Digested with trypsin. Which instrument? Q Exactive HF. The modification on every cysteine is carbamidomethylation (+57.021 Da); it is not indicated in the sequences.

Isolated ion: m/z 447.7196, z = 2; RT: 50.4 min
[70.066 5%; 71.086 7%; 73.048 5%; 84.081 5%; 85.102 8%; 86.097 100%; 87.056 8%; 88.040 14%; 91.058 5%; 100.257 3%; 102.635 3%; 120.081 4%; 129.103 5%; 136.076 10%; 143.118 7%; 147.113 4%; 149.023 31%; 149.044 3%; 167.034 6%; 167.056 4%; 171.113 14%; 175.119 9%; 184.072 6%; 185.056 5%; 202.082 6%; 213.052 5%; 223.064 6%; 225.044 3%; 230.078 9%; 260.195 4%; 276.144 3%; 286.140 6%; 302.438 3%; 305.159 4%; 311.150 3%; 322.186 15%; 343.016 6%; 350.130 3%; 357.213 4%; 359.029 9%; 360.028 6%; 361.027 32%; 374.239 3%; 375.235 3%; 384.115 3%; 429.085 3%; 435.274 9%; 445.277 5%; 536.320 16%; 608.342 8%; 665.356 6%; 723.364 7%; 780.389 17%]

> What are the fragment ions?
* 147.113 = y1 +K
* 260.195 = y2 +I
* 374.239 = y3 +N
* 608.342 = y5 +AY
* 665.356 = y6 +G
* 780.389 = y7 +D
* 230.078 = b2 +ND
* 129.103 = y1-H2O
* 357.213 = y3-NH3
* 213.052 = b2-NH3
* 87.056 = a1
* 202.082 = a2
* 84.081 = imm(K-NH3)
* 86.097 = imm(L/I)
* 88.040 = imm(D)
* 136.076 = imm(Y)

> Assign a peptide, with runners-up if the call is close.
* NDGAYNIK (98%)

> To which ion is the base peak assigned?
m/z 86.097 represents imm(L/I), namely the immonium ion of leucine or isoleucine.